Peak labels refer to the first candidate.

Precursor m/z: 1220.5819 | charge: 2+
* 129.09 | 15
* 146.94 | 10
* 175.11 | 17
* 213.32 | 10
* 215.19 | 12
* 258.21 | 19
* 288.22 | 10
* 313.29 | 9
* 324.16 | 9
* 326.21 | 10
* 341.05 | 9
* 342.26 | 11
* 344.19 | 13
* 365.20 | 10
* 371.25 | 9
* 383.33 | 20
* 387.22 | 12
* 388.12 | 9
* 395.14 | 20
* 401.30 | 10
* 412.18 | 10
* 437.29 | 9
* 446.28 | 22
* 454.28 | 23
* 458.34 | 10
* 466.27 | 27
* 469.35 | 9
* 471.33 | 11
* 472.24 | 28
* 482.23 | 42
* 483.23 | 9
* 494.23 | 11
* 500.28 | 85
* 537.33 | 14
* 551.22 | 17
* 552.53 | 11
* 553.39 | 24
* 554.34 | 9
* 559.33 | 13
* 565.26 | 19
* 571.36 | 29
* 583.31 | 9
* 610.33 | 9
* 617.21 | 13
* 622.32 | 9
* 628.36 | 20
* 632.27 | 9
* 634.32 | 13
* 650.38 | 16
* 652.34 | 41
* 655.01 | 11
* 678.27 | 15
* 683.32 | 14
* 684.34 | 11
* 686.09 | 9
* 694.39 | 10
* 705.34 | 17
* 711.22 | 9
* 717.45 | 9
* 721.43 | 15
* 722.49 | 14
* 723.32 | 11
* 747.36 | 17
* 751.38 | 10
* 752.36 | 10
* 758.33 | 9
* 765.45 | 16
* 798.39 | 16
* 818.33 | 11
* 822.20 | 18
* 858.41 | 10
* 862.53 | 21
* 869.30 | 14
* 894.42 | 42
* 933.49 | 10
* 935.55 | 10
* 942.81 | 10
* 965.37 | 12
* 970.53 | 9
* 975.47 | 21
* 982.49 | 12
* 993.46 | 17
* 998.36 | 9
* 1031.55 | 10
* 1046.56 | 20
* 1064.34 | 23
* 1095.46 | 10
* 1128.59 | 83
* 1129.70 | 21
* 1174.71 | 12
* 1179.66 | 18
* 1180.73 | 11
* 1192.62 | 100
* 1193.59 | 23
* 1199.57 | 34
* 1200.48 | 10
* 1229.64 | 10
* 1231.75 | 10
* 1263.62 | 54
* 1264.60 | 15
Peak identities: 446.28 (y4), 559.33 (y5 +I), 998.36 (y8 +EM(ox)Y), 1095.46 (y9 +P), 1192.62 (y10 +P), 1263.62 (y11 +A), 935.55 (y17 2+), 344.19 (b3 +ELT), 401.30 (b4 +G), 500.28 (b5 +V), 571.36 (b6 +A), 628.36 (b7 +G), 894.42 (b9 +C(triox)D), 993.46 (b10 +V), 129.09 (y1-H2O), 313.29 (y3-H2O), 326.21 (b3-H2O), 482.23 (b5-H2O), 553.39 (b6-H2O), 610.33 (b7-H2O), 975.47 (b10-H2O), 215.19 (a2), 751.38 (a8), 483.23 (b5-H2O isotope), 554.34 (b6-H2O isotope), 1193.59 (y10 isotope), 1264.60 (y11 isotope)
Match: ELTGVAGC(triox)DVAIAPPEM(ox)YIDLAK
Probability: 85%
Mods: trioxidation on C8 and oxidation on M17; Formula: C105H170N24O38S2; Calculated monoisotopic mass: 2439.1549 Da; Precursor mass error: -2.3 ppm; Matched intensity: 37%; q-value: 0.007; Order not shown by the fragments: E1-T3, C8-D9, A11-I12, E16-Y18, D20-K23

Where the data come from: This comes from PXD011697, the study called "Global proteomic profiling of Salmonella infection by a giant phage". Conditions of this sample: organism: Salmonella enterica serovar Typhimurium; material: cells; medium: M9CA medium with glucose. Peptides were produced with trypsin as the protease. Which instrument? Orbitrap Fusion Lumos. Low-resolution MS/MS; allow 0.5 m/z on fragment masses.